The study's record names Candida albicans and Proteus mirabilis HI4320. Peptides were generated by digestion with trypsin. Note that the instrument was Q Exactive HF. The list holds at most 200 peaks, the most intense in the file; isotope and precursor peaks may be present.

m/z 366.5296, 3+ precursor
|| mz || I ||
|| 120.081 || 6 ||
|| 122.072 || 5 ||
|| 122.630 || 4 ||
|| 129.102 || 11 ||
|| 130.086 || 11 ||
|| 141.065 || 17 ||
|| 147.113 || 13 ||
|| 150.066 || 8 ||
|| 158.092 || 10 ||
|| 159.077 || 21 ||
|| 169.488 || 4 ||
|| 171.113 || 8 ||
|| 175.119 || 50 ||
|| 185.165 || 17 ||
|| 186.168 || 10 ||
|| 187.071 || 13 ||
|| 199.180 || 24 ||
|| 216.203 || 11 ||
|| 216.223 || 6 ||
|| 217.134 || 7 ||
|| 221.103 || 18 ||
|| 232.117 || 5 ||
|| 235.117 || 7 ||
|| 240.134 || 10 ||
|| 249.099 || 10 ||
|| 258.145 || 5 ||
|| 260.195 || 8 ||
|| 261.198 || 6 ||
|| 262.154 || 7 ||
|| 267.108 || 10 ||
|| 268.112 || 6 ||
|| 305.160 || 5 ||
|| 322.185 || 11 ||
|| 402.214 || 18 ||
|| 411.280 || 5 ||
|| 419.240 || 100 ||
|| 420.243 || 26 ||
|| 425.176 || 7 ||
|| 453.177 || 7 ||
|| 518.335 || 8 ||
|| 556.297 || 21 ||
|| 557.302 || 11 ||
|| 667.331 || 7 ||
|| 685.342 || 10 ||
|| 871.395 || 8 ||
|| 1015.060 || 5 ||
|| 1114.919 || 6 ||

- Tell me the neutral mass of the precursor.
  1096.567 Da, the result of (m/z minus 1.00728) times 3.

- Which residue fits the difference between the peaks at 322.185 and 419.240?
  The distance between the peaks is 97.055, which fits the residue mass of proline (P), 97.053.

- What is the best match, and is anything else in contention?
  LLGEEHPFR
Certainty: 99%

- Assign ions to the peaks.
  imm(F) = 120.081, y1-17 = 158.092, internal GE-28 = 159.077, internal LG = 171.113, y1 = 175.119, internal GE = 187.071, a2 = 199.180, internal HP = 235.117, internal EH-18 = 249.099, internal EH = 267.108, y2-17 = 305.160, y2 = 322.185, y3-17 = 402.214, y3 = 419.240, y3+i = 420.243, y4 = 556.297, y4+i = 557.302, y5-18 = 667.331, y5 = 685.342, y7 = 871.395

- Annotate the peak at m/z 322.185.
  You are looking at y2 at m/z 322.185, which corresponds to the last 2 residues (FR), charge 1+.

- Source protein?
  Septum site-determining protein MinD (minD, B4EVV6, Proteus mirabilis), residues 246 to 254.

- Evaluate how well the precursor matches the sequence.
  The mass error is +0.4 ppm, as the calculated m/z is 366.5295.